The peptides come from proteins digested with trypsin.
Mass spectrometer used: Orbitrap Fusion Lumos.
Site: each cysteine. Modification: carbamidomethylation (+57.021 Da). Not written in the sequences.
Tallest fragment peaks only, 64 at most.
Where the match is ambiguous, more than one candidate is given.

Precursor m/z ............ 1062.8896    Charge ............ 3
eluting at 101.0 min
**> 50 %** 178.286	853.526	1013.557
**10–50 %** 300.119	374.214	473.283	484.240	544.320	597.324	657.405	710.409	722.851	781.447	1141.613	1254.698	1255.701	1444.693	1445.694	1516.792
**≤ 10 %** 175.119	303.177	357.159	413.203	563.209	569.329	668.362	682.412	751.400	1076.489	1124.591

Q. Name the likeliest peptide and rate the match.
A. LPSDLAIATFGDNELLDFLQCPVLAVAQR
Confidence: 0.98
Close rivals: none close

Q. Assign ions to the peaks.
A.
175.119 → y1
300.119 → int(PSD)
303.177 → y2
357.159 → int(CPV)
374.214 → y3
413.203 → b4
473.283 → y4
484.240 → int(PSDLA)
544.320 → y5
569.329 → a6
597.324 → b6
657.405 → y6
682.412 → a7
710.409 → b7
781.447 → b8
853.526 → y8
1013.557 → y9
1124.591 → y10-NH3
1141.613 → y10
1254.698 → y11
1255.701 → y11+i
1444.693 → b14
1445.694 → b14+i
1516.792 → y13